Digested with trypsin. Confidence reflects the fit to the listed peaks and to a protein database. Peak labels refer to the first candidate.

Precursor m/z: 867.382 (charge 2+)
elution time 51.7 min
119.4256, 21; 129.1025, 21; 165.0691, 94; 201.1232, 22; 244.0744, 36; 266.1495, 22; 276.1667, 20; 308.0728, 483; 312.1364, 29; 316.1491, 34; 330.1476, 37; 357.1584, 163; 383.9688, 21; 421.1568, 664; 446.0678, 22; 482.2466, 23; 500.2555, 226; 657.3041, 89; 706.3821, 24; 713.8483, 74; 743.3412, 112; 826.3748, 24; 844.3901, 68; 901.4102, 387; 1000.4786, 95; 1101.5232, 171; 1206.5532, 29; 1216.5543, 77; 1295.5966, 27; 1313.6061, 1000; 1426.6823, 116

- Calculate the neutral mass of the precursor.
  Computed: 1732.749 Da. Method: (m/z − 1.00728) × 2.

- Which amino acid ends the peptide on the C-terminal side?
  Arginine (R).

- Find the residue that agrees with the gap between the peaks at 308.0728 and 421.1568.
  Subtraction gives 113.0840, which matches the residue mass of leucine or isoleucine (L/I) (113.0841).

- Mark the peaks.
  {"276.17": "y(2)+", "500.26": "y(4)+", "743.34": "y(7)+", "844.39": "y(8)+", "901.41": "y(9)+", "1000.48": "y(10)+", "1101.52": "y(11)+", "1216.55": "y(12)+", "1313.61": "y(13)+", "657.30": "y(13)++", "1426.68": "y(14)+", "713.85": "y(14)++", "308.07": "b(2)+", "421.16": "b(3)+", "482.25": "y(4)-H2O+", "826.37": "y(8)-H2O+", "1295.60": "y(13)-H2O+", "244.07": "b(2)-CH4SO+", "357.16": "b(3)-CH4SO+", "201.12": "internal-TV", "316.15": "internal-DTV"}

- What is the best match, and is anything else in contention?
  - M[+15.9949]C[+57.0215]LPDTVGTGADSHTR (confidence 99%)